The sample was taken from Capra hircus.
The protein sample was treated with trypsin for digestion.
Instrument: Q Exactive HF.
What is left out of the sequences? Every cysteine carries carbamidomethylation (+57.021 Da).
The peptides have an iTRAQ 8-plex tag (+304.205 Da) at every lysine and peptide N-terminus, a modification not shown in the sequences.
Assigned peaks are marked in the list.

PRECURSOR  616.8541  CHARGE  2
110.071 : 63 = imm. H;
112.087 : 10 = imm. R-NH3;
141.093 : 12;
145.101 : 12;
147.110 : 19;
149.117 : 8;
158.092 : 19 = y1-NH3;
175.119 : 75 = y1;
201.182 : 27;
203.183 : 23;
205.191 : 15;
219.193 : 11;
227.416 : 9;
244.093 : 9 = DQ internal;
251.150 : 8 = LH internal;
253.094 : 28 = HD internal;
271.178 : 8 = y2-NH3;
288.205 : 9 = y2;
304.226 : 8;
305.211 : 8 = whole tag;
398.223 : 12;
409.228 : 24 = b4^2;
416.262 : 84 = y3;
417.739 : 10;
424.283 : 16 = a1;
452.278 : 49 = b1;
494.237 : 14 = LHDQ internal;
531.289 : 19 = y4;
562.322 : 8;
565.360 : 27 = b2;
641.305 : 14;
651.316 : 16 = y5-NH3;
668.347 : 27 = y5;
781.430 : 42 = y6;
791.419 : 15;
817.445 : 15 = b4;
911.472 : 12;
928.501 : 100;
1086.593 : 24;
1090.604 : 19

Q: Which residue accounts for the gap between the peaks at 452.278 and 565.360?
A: With a residue mass of 113.084, leucine or isoleucine (L/I) matches the gap of 113.082.

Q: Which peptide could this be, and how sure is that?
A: FLHDQLR
Probability correct: 99%
Also possible: n/a

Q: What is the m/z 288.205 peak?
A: The identity of the m/z 288.205 peak is y2: the last 2 residues (LR), charge 1+.